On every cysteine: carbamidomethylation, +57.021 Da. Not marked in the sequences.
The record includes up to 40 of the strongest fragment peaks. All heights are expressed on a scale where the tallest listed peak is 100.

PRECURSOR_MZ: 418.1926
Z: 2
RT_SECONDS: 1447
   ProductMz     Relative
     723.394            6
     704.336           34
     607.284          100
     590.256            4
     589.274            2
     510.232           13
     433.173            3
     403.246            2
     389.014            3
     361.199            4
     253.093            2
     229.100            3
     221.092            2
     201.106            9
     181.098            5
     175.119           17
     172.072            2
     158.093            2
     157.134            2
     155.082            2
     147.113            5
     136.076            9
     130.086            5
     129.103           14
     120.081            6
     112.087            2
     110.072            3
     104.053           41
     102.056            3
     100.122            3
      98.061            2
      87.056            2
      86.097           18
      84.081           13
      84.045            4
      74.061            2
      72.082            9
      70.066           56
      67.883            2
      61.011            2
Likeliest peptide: MPPGYDR
Estimated confidence: firm
Alternatives: none close
Chemical formula: C36H54N10O11S
Intensity explained: 72%
Backbone bonds with an ion: 4 of 6
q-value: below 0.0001
Precursor neutral mass: 834.371 Da
Order not shown by the fragments: G4-D6
Labelled peaks:
70.066 → immonium P
104.053 → immonium M
112.087 → immonium R-NH3
136.076 → immonium Y
155.082 → PG internal
158.093 → y(1)-NH3
175.119 → y(1)
201.106 → a(2)
221.092 → GY internal
229.100 → b(2)
433.173 → PGYD internal
510.232 → y(4)
589.274 → y(5)-H2O
590.256 → y(5)-NH3
607.284 → y(5)
704.336 → y(6)

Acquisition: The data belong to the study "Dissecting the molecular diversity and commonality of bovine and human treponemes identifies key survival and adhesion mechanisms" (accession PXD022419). Experimental condition: organism: Treponema phagedenis; material: cell pellet. Digestion: trypsin. Mass spectrometer: Q Exactive.